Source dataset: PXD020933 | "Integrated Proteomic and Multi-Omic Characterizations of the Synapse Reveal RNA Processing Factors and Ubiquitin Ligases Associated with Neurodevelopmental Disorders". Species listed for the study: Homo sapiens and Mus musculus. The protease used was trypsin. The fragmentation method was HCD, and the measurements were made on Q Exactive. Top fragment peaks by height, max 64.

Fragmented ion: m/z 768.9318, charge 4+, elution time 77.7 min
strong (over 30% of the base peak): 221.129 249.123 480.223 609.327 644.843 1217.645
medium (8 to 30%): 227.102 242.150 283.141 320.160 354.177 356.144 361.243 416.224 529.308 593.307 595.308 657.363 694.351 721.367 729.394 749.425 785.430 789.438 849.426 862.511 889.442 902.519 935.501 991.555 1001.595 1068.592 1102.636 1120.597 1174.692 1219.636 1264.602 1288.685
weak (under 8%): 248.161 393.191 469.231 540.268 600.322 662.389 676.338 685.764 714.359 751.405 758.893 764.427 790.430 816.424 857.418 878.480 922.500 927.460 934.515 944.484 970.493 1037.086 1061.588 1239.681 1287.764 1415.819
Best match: GAIPGQAPGSVPGPGLVKDSPLLLQQISAM(ox)R via the M+2 peak
Confidence in the match: probable, 90%
Next best: n/a
Chemical formula: C135H228N38O41S
Calculated monoisotopic mass: 3069.6645 Da
Intensity explained: 27%
Cleavages seen: 8 of 30
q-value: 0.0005
From protein: Dynactin subunit 1 (DCTN1, Q14203)
Protein's organism: Homo sapiens
Precursor neutral mass: 3071.698 Da (M+2 peak)
Order not shown by the fragments: G1-I3, P4-V11, P12-G13, P14-L24, A29-R31
Fragment assignments: 393.191 is y3; 480.223 is y4; 593.307 is y5; 721.367 is y6; 849.426 is y7; 991.555 is y18^2; 1068.592 is y20^2; 242.150 is b3; 935.501 is b11; 1239.681 is b26^2; 416.224 is y4-CH4SO; 529.308 is y5-CH4SO; 657.363 is y6-CH4SO; 785.430 is y7-CH4SO; 944.484 is y8-H2O; 934.515 is y17-NH3^2; 1102.636 is b24-H2O^2; 283.141 is internal PGQ; 354.177 is internal PGQA